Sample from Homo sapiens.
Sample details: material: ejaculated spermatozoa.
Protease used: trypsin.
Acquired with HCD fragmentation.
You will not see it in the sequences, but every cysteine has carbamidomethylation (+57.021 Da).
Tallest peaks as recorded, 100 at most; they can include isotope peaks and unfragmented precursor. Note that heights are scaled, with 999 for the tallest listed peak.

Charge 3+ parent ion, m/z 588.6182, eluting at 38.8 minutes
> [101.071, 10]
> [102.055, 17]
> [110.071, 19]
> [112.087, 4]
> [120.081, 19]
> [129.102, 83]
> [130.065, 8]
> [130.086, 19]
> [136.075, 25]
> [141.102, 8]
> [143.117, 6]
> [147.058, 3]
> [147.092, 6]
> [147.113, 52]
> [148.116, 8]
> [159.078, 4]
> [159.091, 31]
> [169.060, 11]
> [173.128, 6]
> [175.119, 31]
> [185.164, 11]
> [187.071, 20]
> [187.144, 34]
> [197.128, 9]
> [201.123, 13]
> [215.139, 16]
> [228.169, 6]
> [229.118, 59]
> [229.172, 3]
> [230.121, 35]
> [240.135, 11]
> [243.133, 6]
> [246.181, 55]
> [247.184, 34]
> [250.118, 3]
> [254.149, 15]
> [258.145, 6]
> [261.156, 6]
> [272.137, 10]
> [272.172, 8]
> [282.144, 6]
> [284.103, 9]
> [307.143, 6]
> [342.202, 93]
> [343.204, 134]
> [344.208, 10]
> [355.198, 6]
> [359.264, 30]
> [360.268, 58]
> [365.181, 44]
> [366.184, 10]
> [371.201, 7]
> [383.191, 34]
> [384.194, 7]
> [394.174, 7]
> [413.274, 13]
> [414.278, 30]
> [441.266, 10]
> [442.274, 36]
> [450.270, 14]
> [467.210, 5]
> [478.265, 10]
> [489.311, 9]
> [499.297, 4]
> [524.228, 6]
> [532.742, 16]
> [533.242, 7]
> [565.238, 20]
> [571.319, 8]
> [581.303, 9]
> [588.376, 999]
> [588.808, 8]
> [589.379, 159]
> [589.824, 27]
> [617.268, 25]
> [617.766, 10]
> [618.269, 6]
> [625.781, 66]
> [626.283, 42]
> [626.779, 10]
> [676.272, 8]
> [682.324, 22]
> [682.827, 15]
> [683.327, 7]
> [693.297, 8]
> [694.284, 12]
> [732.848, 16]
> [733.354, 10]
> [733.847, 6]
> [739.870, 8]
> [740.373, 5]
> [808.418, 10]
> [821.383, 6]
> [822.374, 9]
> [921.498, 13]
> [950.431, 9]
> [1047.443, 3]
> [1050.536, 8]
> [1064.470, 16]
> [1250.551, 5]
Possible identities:
  EGLTIWNQKQ(+0.98)GNSCK | 80%
  EGLTIWNQ(+0.98)KQGNSCK | 15%
These differ only in where the modification sits.
Precursor neutral mass: 1762.833 Da
Identified fragments, assuming the first: 129.102 -> y1-H2O, 625.781 -> y10^2, 147.113 -> y1, 626.283 -> y10^2 13C, 383.191 -> b4-H2O, 159.091 -> Imm-W, 617.268 -> y10-NH3^2, 682.324 -> y11^2, 187.071 -> b2, 565.238 -> y5, 130.086 -> y1-NH3, 102.055 -> a1, 1064.470 -> y9, 732.848 -> y12^2, 532.742 -> y9^2, 682.827 -> y11^2 13C, 694.284 -> y6, 169.060 -> b2-H2O, 617.766 -> y10-NH3^2 13C, 101.071 -> Imm-Q, 733.354 -> y12^2 13C, 822.374 -> y7, 950.431 -> y8, 676.272 -> y6-H2O, 148.116 -> y1 13C, 533.242 -> y9^2 13C, 384.194 -> b4-H2O 13C, 394.174 -> y3, 683.327 -> y11^2 13C2, 371.201 -> int. NQK, 307.143 -> y2, 618.269 -> y10-NH3^2 13C2, 524.228 -> y9-NH3^2, 282.144 -> b3-H2O, 1250.551 -> y10, 467.210 -> y8-NH3^2, 159.078 -> a2, 1047.443 -> y9-NH3